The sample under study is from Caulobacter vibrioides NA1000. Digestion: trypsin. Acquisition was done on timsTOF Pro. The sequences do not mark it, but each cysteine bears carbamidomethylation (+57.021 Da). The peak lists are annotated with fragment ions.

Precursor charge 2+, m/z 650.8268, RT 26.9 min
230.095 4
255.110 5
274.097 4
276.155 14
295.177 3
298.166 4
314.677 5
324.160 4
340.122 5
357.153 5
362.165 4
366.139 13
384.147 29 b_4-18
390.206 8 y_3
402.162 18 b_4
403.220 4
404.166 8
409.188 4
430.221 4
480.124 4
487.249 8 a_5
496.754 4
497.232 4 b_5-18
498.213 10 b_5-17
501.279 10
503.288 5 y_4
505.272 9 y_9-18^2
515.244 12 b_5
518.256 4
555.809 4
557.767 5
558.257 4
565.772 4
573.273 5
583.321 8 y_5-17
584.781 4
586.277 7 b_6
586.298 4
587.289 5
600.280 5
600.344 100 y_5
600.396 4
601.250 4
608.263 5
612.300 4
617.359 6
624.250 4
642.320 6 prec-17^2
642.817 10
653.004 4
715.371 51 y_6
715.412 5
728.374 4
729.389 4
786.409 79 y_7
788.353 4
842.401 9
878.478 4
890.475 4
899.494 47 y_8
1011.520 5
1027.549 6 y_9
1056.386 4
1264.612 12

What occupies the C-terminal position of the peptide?
Arginine, written R.

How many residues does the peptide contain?
Its length is 12 residues.

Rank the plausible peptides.
GDTQIADPLNTR (prob. 0.99)

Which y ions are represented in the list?
y3, y4, y5, y6, y7, y8 and y9.